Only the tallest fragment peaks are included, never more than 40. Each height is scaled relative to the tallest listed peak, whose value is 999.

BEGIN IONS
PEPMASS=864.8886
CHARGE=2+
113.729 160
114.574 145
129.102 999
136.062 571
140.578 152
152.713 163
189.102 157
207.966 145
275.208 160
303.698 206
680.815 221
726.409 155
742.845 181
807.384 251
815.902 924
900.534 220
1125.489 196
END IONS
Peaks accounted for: -
Best match: unassigned

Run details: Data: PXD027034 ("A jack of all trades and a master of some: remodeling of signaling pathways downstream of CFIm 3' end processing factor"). Sampled organism(s): Homo sapiens. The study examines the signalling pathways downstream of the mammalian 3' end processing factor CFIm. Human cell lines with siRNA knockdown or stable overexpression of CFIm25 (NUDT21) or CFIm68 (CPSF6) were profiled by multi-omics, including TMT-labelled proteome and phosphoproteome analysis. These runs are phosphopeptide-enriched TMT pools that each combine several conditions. Recorded for this sample: material: cultured cells (cell line). The instrument used was Q Exactive HF.